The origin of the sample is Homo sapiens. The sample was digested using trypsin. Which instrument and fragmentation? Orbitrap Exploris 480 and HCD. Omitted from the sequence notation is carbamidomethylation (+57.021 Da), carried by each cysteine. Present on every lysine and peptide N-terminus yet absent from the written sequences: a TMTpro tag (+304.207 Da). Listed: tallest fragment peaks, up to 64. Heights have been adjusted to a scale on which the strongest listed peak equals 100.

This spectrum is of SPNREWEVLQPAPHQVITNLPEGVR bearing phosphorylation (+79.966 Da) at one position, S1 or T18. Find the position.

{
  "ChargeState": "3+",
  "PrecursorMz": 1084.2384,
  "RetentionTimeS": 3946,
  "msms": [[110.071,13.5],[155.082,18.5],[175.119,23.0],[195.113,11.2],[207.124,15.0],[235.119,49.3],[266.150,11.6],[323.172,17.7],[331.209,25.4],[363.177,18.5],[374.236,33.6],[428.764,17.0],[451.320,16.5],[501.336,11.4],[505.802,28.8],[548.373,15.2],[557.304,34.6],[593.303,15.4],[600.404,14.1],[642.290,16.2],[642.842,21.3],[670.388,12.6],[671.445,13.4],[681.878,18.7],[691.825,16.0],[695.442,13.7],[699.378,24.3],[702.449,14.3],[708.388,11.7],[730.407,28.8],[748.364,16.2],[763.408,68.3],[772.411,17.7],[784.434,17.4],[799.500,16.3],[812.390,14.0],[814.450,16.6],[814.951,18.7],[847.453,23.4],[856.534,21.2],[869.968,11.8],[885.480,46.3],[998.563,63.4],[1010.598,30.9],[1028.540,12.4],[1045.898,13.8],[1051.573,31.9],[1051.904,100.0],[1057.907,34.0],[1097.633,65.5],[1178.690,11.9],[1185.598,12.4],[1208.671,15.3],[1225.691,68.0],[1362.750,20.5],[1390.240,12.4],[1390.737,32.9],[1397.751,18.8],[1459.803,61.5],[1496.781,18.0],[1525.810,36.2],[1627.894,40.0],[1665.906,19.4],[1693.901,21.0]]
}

When tested against y9 at 998.563, y10 at 1097.633 and y11 at 1225.691, the placement at S1 holds and the placement at T18 does not. The modification resides on S1; written in full, S[+79.9663]PNREWEVLQPAPHQVITNLPEGVR.

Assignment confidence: 0.90
Peak annotations:
110.071	imm H
175.119	y1
207.124	int(PH-28)
235.119	int(PH)
266.150	int(PAP)
331.209	y3
363.177	int(PHQ)
557.304	y5
593.303	b7-98^2+
642.290	b7^2+
642.842	b8-98^2+
670.388	y6
681.878	y12^2+
691.825	b8^2+
699.378	b9-98^2+
730.407	y13^2+
748.364	b9^2+
763.408	b10-98^2+
784.434	y7
812.390	b10^2+
814.450	y15^2+
814.951	y15^2+ iso1
847.453	b12-98^2+
869.968	y16-17^2+
885.480	y8
998.563	y9
1028.540	b15-98^2+
1051.573	precursor-98^3+
1051.904	precursor-98^3+ iso1
1097.633	y10
1185.598	b7-98
1208.671	y11-17
1225.691	y11
1362.750	y12
1390.240	y24^2+
1390.737	y24^2+ iso1
1397.751	b9-98
1459.803	y13
1525.810	b10-98
1627.894	y15
1693.901	b12-98